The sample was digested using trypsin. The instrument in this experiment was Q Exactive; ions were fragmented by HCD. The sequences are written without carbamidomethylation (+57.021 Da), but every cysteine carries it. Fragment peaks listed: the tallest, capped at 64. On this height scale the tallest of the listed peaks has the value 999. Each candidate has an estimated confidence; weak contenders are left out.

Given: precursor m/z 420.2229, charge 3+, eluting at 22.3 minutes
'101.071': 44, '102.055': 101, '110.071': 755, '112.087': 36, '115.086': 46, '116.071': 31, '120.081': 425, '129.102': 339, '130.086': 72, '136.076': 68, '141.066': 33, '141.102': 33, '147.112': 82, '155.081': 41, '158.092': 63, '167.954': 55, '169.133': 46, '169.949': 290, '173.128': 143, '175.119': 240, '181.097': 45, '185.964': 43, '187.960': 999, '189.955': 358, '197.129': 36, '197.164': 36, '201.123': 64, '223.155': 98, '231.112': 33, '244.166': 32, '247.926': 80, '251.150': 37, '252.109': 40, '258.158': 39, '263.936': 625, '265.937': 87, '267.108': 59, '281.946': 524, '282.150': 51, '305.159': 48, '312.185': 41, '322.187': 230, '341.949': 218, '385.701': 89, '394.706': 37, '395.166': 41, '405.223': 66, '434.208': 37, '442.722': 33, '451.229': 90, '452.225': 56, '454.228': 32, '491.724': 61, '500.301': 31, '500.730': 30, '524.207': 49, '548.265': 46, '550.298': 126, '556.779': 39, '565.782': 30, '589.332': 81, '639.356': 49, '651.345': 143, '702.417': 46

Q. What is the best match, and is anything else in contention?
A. KLDNHTVEFR
Match confidence: 99%
Next best: none

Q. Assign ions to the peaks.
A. 175.12 = y1, 322.19 = y2, 451.23 = y3, 550.30 = y4, 651.35 = y5, 394.71 = y6^2+, 565.78 = y9^2+, 158.09 = y1-NH3, 305.16 = y2-NH3, 385.70 = y6-H2O^2+, 442.72 = y7-H2O^2+, 500.73 = y8-NH3^2+, 556.78 = y9-H2O^2+, 454.23 = b4-NH3, 452.23 = internal NHTV, 102.06 = Imm-E, 110.07 = Imm-H, 112.09 = Imm-R-NH3, 120.08 = Imm-F

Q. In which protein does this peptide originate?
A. Probable ABC transporter periplasmic-binding protein SapA (sapA, Q47622), residues 162 to 171.

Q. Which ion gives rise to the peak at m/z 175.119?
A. Peak m/z 175.119 -> y1: the last residue (R), charge 1+.

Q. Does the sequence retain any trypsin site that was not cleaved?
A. No cut occurred after K1, so the count is 1.